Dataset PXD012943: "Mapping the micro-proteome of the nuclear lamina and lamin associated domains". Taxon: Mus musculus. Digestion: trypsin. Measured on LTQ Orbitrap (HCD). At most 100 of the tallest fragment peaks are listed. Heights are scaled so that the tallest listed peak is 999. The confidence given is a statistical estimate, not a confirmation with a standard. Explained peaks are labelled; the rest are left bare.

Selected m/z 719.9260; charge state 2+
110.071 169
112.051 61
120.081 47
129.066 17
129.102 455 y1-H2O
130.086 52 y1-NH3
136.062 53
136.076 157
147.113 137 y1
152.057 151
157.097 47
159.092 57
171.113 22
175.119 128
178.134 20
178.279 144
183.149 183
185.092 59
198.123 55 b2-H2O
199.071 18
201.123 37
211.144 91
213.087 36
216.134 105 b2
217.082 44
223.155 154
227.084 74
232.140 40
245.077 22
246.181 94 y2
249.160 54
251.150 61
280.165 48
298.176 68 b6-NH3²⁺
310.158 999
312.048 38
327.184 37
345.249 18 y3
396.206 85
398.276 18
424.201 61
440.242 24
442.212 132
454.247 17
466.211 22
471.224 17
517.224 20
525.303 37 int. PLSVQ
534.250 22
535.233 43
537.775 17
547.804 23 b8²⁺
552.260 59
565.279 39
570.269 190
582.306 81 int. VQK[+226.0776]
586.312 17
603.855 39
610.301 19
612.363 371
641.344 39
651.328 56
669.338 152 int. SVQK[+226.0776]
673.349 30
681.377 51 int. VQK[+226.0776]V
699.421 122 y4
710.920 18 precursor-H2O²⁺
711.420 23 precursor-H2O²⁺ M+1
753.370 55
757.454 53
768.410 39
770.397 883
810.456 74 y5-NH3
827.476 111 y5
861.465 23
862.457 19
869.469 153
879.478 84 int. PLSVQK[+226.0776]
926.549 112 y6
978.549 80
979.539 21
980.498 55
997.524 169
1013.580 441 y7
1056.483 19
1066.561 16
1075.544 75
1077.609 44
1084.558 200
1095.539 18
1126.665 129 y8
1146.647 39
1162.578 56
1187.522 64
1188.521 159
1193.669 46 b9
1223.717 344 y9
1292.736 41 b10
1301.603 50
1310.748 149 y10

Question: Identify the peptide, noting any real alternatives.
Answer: KSPLSVQK[+226.0776]VVK
Chance of being right: 90%
Competing matches: n/a

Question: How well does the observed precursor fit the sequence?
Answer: Referenced to the computed m/z of 719.9262, the error is -0.2 ppm.

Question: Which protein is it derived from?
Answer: Histone-lysine N-methyltransferase NSD2 (Nsd2, Q8BVE8), residues 7 to 17.

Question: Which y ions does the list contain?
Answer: y1, y2, y3, y4, y5, y6, y7, y8, y9 and y10.

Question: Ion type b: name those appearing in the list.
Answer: b2, b8, b9 and b10.